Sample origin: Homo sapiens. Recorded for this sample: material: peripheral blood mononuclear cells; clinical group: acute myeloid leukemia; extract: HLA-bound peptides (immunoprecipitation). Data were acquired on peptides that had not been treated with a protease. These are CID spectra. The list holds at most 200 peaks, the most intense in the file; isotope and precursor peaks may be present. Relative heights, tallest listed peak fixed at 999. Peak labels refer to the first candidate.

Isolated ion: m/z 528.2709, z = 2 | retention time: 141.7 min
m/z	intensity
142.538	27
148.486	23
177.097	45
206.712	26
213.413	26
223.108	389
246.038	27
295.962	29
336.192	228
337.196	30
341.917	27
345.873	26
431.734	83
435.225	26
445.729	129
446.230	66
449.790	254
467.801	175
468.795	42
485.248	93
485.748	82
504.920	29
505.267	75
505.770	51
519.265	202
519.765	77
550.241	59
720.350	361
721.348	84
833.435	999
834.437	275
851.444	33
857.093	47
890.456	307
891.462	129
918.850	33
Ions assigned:
223.108 y2
336.192 y3
337.196 y3+i
445.729 b8(2+)
446.230 b8(2+)+i
519.265 parent-18(2+)
519.765 parent-18(2+)+i
550.241 b4
720.350 b6
721.348 b6+i
833.435 b7
834.437 b7+i
890.456 b8
891.462 b8+i
Matches:
1) MRFDGLLGF [firm]
Calculated mass: 1054.5270 Da | Matched intensity: 72% | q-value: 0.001 | Protein match: Tudor-interacting repair regulator protein (NUDT16L1, Q9BRJ7) | Protein positions: 54-62